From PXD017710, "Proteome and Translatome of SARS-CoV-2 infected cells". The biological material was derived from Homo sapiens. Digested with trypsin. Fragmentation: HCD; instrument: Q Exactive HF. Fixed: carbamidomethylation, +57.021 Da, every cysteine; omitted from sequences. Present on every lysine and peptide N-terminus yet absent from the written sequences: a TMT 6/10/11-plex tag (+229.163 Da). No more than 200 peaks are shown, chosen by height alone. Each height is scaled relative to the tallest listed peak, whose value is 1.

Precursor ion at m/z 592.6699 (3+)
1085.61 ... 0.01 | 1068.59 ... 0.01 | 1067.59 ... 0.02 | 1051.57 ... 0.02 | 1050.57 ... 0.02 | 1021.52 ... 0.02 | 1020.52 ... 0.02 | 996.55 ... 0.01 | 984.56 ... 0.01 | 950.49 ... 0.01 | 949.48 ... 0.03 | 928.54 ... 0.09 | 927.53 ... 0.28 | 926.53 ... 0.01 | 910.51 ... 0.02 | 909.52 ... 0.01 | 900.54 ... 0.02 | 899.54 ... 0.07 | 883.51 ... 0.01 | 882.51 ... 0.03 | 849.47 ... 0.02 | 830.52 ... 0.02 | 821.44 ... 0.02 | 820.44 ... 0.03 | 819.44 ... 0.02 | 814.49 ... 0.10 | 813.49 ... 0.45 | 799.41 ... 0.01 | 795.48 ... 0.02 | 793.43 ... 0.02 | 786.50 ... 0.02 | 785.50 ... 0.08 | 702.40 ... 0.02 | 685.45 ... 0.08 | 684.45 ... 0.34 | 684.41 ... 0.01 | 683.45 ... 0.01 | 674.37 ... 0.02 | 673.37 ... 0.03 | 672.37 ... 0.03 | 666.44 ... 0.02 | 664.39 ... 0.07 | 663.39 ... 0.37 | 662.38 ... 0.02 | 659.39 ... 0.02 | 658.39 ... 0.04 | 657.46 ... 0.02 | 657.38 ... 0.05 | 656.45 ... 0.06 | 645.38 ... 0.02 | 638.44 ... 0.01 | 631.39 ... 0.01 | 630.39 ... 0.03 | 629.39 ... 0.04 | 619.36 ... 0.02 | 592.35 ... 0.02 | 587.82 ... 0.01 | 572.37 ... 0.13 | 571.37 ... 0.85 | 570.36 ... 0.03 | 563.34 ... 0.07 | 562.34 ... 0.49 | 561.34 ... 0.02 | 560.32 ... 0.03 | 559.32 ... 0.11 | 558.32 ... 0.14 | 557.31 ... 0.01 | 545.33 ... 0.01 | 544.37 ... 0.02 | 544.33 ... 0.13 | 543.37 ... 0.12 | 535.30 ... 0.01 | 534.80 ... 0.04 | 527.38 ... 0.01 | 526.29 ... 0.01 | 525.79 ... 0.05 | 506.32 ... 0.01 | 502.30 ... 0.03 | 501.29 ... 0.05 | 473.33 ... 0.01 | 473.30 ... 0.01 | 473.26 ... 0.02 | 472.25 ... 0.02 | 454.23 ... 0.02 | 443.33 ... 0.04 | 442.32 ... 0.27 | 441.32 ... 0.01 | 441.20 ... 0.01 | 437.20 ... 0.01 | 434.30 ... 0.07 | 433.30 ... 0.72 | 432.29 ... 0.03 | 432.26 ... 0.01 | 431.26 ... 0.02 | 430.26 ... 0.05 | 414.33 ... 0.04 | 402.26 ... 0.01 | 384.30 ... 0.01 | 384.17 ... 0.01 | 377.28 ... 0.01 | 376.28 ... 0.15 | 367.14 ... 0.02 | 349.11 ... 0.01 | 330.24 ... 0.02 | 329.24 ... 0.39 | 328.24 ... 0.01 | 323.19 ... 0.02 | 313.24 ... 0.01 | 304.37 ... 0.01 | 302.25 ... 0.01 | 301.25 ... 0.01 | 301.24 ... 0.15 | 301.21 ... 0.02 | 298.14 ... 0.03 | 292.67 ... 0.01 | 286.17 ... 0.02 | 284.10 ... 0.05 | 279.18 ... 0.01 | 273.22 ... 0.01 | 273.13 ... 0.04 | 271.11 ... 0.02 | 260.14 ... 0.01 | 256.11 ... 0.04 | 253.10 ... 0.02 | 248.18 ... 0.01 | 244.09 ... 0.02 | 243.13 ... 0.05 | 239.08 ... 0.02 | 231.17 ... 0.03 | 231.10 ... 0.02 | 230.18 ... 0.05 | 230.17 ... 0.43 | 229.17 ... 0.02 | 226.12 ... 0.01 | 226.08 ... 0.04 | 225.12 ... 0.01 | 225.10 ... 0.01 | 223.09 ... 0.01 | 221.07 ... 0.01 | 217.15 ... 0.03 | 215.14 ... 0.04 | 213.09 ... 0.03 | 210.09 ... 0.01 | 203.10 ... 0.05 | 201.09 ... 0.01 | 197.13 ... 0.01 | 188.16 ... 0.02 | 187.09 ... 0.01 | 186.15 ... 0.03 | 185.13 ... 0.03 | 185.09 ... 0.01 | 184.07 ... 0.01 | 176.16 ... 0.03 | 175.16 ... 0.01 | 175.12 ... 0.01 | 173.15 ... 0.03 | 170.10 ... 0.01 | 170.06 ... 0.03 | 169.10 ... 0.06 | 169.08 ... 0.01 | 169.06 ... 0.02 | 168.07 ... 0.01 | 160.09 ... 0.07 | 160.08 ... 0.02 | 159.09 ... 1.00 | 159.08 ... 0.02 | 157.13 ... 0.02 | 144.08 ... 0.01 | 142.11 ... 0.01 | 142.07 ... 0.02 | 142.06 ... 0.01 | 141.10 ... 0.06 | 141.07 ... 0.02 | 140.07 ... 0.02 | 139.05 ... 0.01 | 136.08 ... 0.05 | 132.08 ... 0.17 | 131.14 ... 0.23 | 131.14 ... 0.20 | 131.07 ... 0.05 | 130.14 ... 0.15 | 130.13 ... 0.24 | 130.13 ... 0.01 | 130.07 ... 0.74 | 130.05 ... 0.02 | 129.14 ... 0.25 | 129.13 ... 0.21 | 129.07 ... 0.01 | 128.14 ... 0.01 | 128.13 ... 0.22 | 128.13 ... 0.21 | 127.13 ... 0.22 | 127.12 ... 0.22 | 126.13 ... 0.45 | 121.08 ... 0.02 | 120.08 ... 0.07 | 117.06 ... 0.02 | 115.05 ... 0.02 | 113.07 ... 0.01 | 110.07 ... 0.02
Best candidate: VIELENWTEGK
Estimated confidence: 99%
Competing matches: none found
Monoisotopic mass: 1774.9871 Da | Explained intensity: 73% | Source protein: Ethylmalonyl-CoA decarboxylase (ECHDC1, Q9NTX5) | Protein positions: 90-100
Labelled peaks: 126.13 -> tag reporter; 127.12 -> tag reporter; 127.13 -> tag reporter; 128.13 -> tag reporter; 128.13 -> tag reporter; 128.14 -> tag reporter; 129.13 -> tag reporter; 129.14 -> tag reporter; 130.13 -> tag reporter; 130.13 -> tag reporter; 130.14 -> tag reporter; 131.14 -> tag reporter; 131.14 -> tag reporter; 159.09 -> immonium W; 160.09 -> immonium W isotope; 203.10 -> internal-TE-28; 213.09 -> internal-TE-18; 215.14 -> internal-IE-28; 217.15 -> y2^2; 225.12 -> internal-IE-18; 226.08 -> internal-EN-18; 230.17 -> cleaved tag; 231.10 -> internal-TE; 231.17 -> cleaved tag isotope; 243.13 -> internal-IE; 244.09 -> internal-EN; 301.24 -> a1; 302.25 -> a1 isotope; 323.19 -> y4-18^2; 329.24 -> b1; 330.24 -> b1 isotope; 376.28 -> y1; 377.28 -> y1 isotope; 414.33 -> a2; 433.30 -> y2; 434.30 -> y2 isotope; 442.32 -> b2; 443.33 -> b2 isotope; 473.26 -> y6-18^2; 543.37 -> a3; 544.33 -> y3-18; 544.37 -> a3 isotope; 545.33 -> y3-18 isotope; 562.34 -> y3; 563.34 -> y3 isotope; 571.37 -> b3; 572.37 -> b3 isotope; 645.38 -> y4-18; 656.45 -> a4; 657.46 -> a4 isotope; 663.39 -> y4; 664.39 -> y4 isotope; 666.44 -> b4-18; 684.45 -> b4; 685.45 -> b4 isotope; 785.50 -> a5; 786.50 -> a5 isotope; 795.48 -> b5-18; 813.49 -> b5; 814.49 -> b5 isotope; 849.47 -> y5; 899.54 -> a6; 900.54 -> a6 isotope; 909.52 -> b6-18; 910.51 -> b6-17; 927.53 -> b6; 928.54 -> b6 isotope